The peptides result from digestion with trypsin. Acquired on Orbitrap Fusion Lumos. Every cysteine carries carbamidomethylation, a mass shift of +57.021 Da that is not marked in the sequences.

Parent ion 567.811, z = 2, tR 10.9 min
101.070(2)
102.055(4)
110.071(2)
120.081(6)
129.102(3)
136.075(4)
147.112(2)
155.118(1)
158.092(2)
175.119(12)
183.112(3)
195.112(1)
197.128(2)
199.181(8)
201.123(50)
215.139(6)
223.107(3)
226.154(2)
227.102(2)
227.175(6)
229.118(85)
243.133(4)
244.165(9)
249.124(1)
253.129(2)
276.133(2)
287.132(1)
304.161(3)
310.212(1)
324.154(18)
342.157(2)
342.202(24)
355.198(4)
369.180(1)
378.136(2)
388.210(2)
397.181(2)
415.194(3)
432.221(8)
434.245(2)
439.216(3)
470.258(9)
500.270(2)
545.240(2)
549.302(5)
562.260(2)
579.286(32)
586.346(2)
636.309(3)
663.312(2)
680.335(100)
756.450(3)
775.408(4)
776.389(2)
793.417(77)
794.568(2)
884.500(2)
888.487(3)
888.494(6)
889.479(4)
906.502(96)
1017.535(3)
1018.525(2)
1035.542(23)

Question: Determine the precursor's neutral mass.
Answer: 1133.607 Da, the result of (m/z minus 1.00728) times 2.

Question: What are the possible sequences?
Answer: VELLTFQER (99%)

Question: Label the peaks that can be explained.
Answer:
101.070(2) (immonium Q)
102.055(4) (immonium E)
110.071(2) (none)
120.081(6) (immonium F)
129.102(3) (none)
136.075(4) (none)
147.112(2) (none)
155.118(1) (none)
158.092(2) (y1-NH3)
175.119(12) (y1)
183.112(3) (none)
195.112(1) (none)
197.128(2) (int(LT-H2O))
199.181(8) (int(LL-CO))
201.123(50) (a2)
215.139(6) (int(LT))
223.107(3) (none)
226.154(2) (none)
227.102(2) (none)
227.175(6) (int(LL))
229.118(85) (b2)
243.133(4) (int(EL))
244.165(9) (none)
249.124(1) (int(TF))
253.129(2) (none)
276.133(2) (int(FQ))
287.132(1) (y2-NH3)
304.161(3) (y2)
310.212(1) (none)
324.154(18) (none)
342.157(2) (none)
342.202(24) (b3)
355.198(4) (none)
369.180(1) (none)
378.136(2) (none)
388.210(2) (y6-H2O^2)
397.181(2) (none)
415.194(3) (y3-NH3)
432.221(8) (y3)
434.245(2) (none)
439.216(3) (none)
470.258(9) (none)
500.270(2) (none)
545.240(2) (none)
549.302(5) (none)
562.260(2) (y4-NH3)
579.286(32) (y4)
586.346(2) (none)
636.309(3) (none)
663.312(2) (y5-NH3)
680.335(100) (y5)
756.450(3) (none)
775.408(4) (y6-H2O)
776.389(2) (y6-NH3)
793.417(77) (y6)
794.568(2) (none)
884.500(2) (none)
888.487(3) (none)
888.494(6) (y7-H2O)
889.479(4) (y7-NH3)
906.502(96) (y7)
1017.535(3) (y8-H2O)
1018.525(2) (y8-NH3)
1035.542(23) (y8)

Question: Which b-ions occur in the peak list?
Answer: b2 and b3.

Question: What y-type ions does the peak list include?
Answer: y1, y2, y3, y4, y5, y6, y7 and y8.

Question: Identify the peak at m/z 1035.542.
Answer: m/z 1035.542 is identified as y8, representing the last 8 residues (ELLTFQER), charge 1+.